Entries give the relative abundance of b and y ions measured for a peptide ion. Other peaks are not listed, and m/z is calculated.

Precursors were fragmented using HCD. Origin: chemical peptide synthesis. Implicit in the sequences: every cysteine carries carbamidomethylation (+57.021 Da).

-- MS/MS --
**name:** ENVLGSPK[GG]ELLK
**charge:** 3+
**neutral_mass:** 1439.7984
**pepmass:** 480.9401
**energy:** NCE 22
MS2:
    147.113 (int. 10) y1
    244.093 (int. 7) b2
    260.197 (int. 6) y2
    343.161 (int. 6) b3
    372.734 (int. 2) y5++
    373.281 (int. 2) y3
    421.261 (int. 86) y6++
    464.777 (int. 21) y7++
    493.287 (int. 100) y8++
    502.324 (int. 7) y4
    513.267 (int. 1) b5
    549.830 (int. 73) y9++
    599.364 (int. 18) y10++
    600.299 (int. 1) b6
    656.385 (int. 3) y11++
    744.461 (int. 2) y5
    841.514 (int. 10) y6
    928.546 (int. 1) y7
    985.568 (int. 5) y8

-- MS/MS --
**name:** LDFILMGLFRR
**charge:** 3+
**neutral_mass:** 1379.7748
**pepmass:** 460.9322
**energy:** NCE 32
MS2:
    175.119 (int. 17) y1
    229.118 (int. 22) b2
    376.187 (int. 15) b3
    390.221 (int. 20) y6++
    446.763 (int. 53) y7++
    503.305 (int. 36) y8++
    576.839 (int. 100) y9++
    634.353 (int. 73) y10++
    648.394 (int. 9) y5
    779.435 (int. 10) y6
    892.519 (int. 10) y7

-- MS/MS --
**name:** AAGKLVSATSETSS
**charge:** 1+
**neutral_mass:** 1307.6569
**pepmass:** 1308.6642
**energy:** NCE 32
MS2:
    143.081 (int. 8) b2
    193.082 (int. 1) y2
    200.103 (int. 3) b3
    294.130 (int. 2) y3
    328.198 (int. 47) b4
    441.282 (int. 100) b5
    510.204 (int. 2) y5
    540.350 (int. 95) b6
    611.252 (int. 2) y6
    627.382 (int. 29) b7
    698.420 (int. 26) b8
    769.321 (int. 3) y8
    799.467 (int. 17) b9
    886.499 (int. 8) b10
    1015.542 (int. 13) b11
    1109.568 (int. 3) y11
    1116.589 (int. 9) b12
    1166.590 (int. 6) y12
    1203.622 (int. 5) b13

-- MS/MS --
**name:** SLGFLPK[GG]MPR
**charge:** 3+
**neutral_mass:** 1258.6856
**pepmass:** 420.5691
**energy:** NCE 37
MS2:
    175.119 (int. 26) y1
    201.123 (int. 21) b2
    258.145 (int. 10) b3
    272.172 (int. 28) y2
    371.705 (int. 57) y5++
    403.212 (int. 27) y3
    405.213 (int. 3) b4
    645.350 (int. 28) y4
    742.403 (int. 100) y5
    855.487 (int. 11) y6

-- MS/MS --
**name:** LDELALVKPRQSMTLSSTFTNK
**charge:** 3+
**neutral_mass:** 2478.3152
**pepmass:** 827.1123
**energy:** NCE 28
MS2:
    147.113 (int. 8) y1
    229.118 (int. 42) b2
    261.156 (int. 25) y2
    358.161 (int. 75) b3
    362.203 (int. 8) y3
    471.245 (int. 17) b4
    542.282 (int. 33) b5
    655.366 (int. 17) b6
    697.352 (int. 8) y6
    754.435 (int. 17) b7
    784.384 (int. 17) y7
    799.404 (int. 75) y14++
    863.451 (int. 75) y15++
    912.985 (int. 92) y16++
    969.527 (int. 83) y17++
    1005.046 (int. 100) y18++
    1061.588 (int. 25) y19++
    1126.109 (int. 8) y20++
    1183.623 (int. 17) y21++

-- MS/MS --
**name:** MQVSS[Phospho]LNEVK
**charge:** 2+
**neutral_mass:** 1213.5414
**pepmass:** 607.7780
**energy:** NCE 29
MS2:
    147.113 (int. 20) y1
    246.181 (int. 11) y2
    260.106 (int. 100) b2
    359.175 (int. 15) b3
    375.224 (int. 6) y3
    489.267 (int. 10) y4
    542.258 (int. 4) y9++
    602.351 (int. 9) y5
    769.349 (int. 7) y6
    856.381 (int. 21) y7
    955.450 (int. 57) y8

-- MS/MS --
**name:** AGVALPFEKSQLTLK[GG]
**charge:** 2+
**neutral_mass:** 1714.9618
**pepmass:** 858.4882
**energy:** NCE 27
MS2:
    228.134 (int. 19) b3
    261.156 (int. 41) y1
    299.171 (int. 48) b4
    374.240 (int. 22) y2
    412.255 (int. 26) b5
    475.287 (int. 12) y3
    509.308 (int. 1) b6
    588.372 (int. 4) y4
    652.864 (int. 24) y10++
    656.377 (int. 2) b7
    671.872 (int. 1) b13++
    709.406 (int. 9) y11++
    716.430 (int. 1) y5
    744.925 (int. 3) y12++
    785.419 (int. 3) b8
    803.462 (int. 5) y6
    1000.546 (int. 2) b10
    1060.600 (int. 4) y8
    1128.605 (int. 4) b11
    1207.668 (int. 4) y9
    1241.689 (int. 9) b12
    1304.721 (int. 100) y10
    1342.737 (int. 7) b13
    1417.805 (int. 5) y11
    1455.821 (int. 8) b14
    1488.842 (int. 1) y12

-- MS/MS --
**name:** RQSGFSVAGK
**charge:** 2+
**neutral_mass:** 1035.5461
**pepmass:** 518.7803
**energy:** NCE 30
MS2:
    147.113 (int. 42) y1
    204.134 (int. 100) y2
    275.171 (int. 76) y3
    285.167 (int. 2) b2
    332.164 (int. 7) b6++
    374.240 (int. 10) y4
    381.698 (int. 2) b7++
    417.217 (int. 1) b8++
    429.220 (int. 4) b4
    461.272 (int. 5) y5
    576.289 (int. 16) b5
    608.340 (int. 1) y6
    663.321 (int. 56) b6
    665.362 (int. 1) y7
    752.394 (int. 4) y8
    762.389 (int. 86) b7
    833.426 (int. 92) b8
    880.452 (int. 4) y9
    890.448 (int. 55) b9

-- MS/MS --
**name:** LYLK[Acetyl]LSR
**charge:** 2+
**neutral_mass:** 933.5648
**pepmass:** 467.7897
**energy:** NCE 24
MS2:
    175.119 (int. 2) y1
    262.151 (int. 9) y2
    277.155 (int. 38) b2
    329.716 (int. 27) y5++
    375.235 (int. 17) y3
    390.239 (int. 4) b3
    411.248 (int. 16) y6++
    545.341 (int. 33) y4
    560.344 (int. 2) b4
    658.425 (int. 100) y5
    821.488 (int. 23) y6

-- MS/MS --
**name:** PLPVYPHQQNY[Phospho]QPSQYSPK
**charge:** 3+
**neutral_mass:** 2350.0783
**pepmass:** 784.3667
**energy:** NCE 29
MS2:
    211.144 (int. 31) b2
    244.166 (int. 12) y2
    308.197 (int. 2) b3
    331.198 (int. 7) y3
    403.706 (int. 3) y7++
    407.265 (int. 2) b4
    494.261 (int. 3) y4
    622.320 (int. 2) y5
    709.319 (int. 5) b11++
    774.330 (int. 2) y12++
    806.404 (int. 28) y7
    842.859 (int. 11) y13++
    891.386 (int. 45) y14++
    934.463 (int. 5) y8
    972.917 (int. 29) y15++
    1022.452 (int. 12) y16++
    1070.978 (int. 100) y17++
    1127.520 (int. 3) y18++
    1177.493 (int. 3) y9
    1291.535 (int. 3) y10

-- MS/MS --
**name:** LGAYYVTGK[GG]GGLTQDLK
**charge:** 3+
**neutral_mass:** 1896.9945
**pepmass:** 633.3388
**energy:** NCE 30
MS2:
    147.113 (int. 17) y1
    171.113 (int. 66) b2
    242.150 (int. 38) b3
    260.197 (int. 33) y2
    375.224 (int. 13) y3
    405.213 (int. 9) b4
    503.282 (int. 12) y4
    537.301 (int. 17) y9++
    565.812 (int. 20) y10++
    568.277 (int. 7) b5
    604.330 (int. 30) y5
    616.336 (int. 42) y11++
    665.870 (int. 25) y12++
    667.345 (int. 6) b6
    698.367 (int. 11) b13++
    717.414 (int. 8) y6
    747.402 (int. 27) y13++
    774.436 (int. 23) y7
    819.910 (int. 3) b15++
    828.933 (int. 14) y14++
    831.457 (int. 100) y8
    864.452 (int. 10) y15++
    892.963 (int. 21) y16++
    1073.595 (int. 11) y9
    1130.616 (int. 32) y10
    1231.664 (int. 41) y11
    1330.733 (int. 10) y12
    1493.796 (int. 3) y13

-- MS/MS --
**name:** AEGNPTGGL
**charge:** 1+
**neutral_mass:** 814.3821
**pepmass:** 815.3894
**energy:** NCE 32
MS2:
    132.102 (int. 1) y1
    189.123 (int. 3) y2
    201.087 (int. 9) b2
    246.145 (int. 3) y3
    258.108 (int. 3) b3
    347.193 (int. 9) y4
    372.151 (int. 10) b4
    444.245 (int. 100) y5
    469.204 (int. 2) b5
    558.288 (int. 3) y6
    570.252 (int. 5) b6
    615.310 (int. 2) y7
    627.273 (int. 3) b7
    684.295 (int. 3) b8